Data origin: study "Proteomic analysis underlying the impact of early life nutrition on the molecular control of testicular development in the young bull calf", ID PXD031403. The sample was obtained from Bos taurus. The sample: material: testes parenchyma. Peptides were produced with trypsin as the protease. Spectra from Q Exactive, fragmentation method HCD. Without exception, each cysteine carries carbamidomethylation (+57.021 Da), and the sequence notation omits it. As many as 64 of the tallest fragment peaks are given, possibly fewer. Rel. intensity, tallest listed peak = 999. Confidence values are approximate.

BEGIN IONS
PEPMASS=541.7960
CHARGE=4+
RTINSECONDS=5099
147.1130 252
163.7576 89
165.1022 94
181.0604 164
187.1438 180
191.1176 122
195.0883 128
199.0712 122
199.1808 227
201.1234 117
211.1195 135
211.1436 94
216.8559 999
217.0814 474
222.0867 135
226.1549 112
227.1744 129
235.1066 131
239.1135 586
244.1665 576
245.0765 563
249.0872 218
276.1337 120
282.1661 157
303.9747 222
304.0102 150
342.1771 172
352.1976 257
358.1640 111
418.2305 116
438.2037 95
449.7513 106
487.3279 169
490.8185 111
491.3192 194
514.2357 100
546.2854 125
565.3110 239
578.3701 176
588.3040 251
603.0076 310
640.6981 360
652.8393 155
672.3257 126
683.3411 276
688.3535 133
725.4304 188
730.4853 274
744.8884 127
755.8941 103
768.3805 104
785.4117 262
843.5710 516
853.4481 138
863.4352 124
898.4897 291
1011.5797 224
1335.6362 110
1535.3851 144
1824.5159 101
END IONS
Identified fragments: b2 245.0765, a2 217.0814, y17(3+) 640.6981, y16(3+) 603.0076, y6 683.3411, b7 785.4117, y1 147.1130, y15(3+) 565.3110, y6(2+) 342.1771, y5 546.2854, y4 418.2305, b3 358.1640, b7-NH3 768.3805
Peptide: DELLSARDEILLLHQAAEK, very likely
Calculated mass: 2163.1535 Da
Mass error: +0.6 ppm
Explained intensity: 27%
Bond coverage: 8 of 18
Neutral mass: 2163.155 Da
Stretches of unproven order: D1-E2, S5-R7, D8-L13, A16-E18
Further peaks fit a co-eluting peptide: THILLFLPK (2+, m/z 541.34): b2 239.1135, y2 244.1665, b3 352.1976, b6 725.4304, y6 730.4853, y7 843.5710